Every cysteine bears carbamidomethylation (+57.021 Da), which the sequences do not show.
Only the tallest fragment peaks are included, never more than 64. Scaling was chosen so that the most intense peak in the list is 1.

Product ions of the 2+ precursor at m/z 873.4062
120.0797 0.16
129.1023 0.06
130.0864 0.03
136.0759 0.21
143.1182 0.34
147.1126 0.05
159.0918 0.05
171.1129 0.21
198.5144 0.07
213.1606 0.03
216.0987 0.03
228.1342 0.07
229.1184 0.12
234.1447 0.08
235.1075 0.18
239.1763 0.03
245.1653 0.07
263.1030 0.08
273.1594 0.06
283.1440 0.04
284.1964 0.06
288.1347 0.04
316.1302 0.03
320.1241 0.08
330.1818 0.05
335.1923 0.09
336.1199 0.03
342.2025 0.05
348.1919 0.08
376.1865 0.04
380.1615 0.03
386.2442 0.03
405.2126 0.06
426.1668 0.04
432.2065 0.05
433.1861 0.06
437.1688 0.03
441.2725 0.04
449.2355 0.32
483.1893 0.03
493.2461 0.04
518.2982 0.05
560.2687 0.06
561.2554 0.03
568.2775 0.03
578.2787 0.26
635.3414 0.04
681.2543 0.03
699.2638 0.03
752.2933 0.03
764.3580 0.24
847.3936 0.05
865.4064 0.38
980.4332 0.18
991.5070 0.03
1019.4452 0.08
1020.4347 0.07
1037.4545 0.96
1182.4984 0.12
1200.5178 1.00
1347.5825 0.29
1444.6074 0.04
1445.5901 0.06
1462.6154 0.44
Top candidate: GILN[+0.9840]FYGDTWENTSK
How sure: 99%
Lower-ranked matches: none close
Elemental formula: C79H112N18O27
Precursor error: +2.0 ppm
Bond coverage: 13 of 14
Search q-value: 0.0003
Stretches of unproven order: G1-I2
Ion assignments:
ion	m/z
immonium F	120.0797
y1-H2O	129.1023
y1-NH3	130.0864
immonium Y	136.0759
a2	143.1182
y1	147.1126
immonium W	159.0918
b2	171.1129
int. NT	216.0987
int. LN[+0.9840]	229.1184
y2	234.1447
int. N[+0.9840]F-CO	235.1075
int. N[+0.9840]F	263.1030
b3	284.1964
int. TW	288.1347
int. WE	316.1302
y3	335.1923
int. YGD	336.1199
int. ILN[+0.9840]	342.2025
int. LN[+0.9840]F	376.1865
int. N[+0.9840]FY	426.1668
y4-NH3	432.2065
int. YGDT	437.1688
y4	449.2355
int. N[+0.9840]FYG	483.1893
y5-H2O	560.2687
y5-NH3	561.2554
y5	578.2787
y6	764.3580
y7-H2O	847.3936
y7	865.4064
y8	980.4332
y9-H2O	1019.4452
y9-NH3	1020.4347
y9	1037.4545
y10-H2O	1182.4984
y10	1200.5178
y11	1347.5825
y12-H2O	1444.6074
y12-NH3	1445.5901
y12	1462.6154

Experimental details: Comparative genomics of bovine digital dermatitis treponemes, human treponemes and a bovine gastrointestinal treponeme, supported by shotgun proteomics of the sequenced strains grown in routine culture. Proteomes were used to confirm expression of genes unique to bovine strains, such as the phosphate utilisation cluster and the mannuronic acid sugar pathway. Sample details: organism: Treponema phagedenis; material: cell pellet. The peptides come from proteins digested with trypsin. Analysis was carried out on Q Exactive.